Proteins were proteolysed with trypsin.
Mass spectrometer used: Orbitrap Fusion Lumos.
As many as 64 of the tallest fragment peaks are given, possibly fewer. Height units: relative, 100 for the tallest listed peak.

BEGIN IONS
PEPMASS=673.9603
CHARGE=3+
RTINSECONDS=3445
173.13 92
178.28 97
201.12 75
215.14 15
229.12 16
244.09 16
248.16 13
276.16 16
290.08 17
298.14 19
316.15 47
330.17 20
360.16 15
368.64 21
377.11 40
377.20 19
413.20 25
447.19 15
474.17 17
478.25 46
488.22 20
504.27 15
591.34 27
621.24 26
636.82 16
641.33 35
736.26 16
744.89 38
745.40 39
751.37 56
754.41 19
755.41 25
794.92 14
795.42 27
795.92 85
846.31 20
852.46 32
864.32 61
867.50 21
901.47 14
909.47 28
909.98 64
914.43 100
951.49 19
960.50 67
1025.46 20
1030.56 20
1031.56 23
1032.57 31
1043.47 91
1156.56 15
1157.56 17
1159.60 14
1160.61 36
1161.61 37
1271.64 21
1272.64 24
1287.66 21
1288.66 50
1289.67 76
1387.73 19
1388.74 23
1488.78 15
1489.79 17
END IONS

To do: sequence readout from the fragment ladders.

A neutral mass of 2018.859 Da follows from the precursor at m/z 673.9603 with charge 3+.

y ladder from the C-terminus, baseline water + proton = 19.018:
y2 248.16: +229.14 = a gap that could be K + T
y3 377.20: +129.04 = E
y4 478.25: +101.05 = T
y5 591.34: +113.09 = L/I
y6 751.37: +160.03 = C(+57.02)
y7 914.43: +163.06 = Y
y8 1043.47: +129.04 = E
y9 1156.56: +113.09 = L/I
Remaining mass between the last y ion and MH+: 863.31 = unidentified residues

b ladder as read from the N-terminus, with a proton (1.007) as the base:
b2 290.08: +289.07 = a gap that could be C(+57.02) + E
b3 377.11: +87.03 = S
b4 474.17: +97.06 = P
b5 621.24: +147.07 = F
b6 736.26: +115.02 = D
b7 864.32: +128.06 = Q

Putting the steps together: [289.07]SPFDQLEYC[+57.0215]LTE[229.14]. This is not a full sequence. Mass does not tell L from I, so L stands for either.

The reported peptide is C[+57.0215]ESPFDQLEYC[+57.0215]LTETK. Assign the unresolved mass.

289.07 Da is C[+57.0215]E, whose residues add up to 289.073.
229.14 Da is TK, whose residues add up to 229.143.
Its calculated mass is 2018.860 Da, and the precursor gives 2018.859.

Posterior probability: 0.99
Identified fragments: 914.43 (y7), 1043.47 (y8), 864.32 (b7), 751.37 (y6), 478.25 (y4), 377.11 (b3), 591.34 (y5), 621.24 (b5), 846.31 (b7-H2O), 1025.46 (y8-H2O), 488.22 (int PFDQ), 377.20 (y3), 474.17 (b4), 290.08 (b2), 1157.56 (y9 iso1), 736.26 (b6), 360.16 (int PFD), 447.19 (int SPFD), 1156.56 (y9), 248.16 (y2)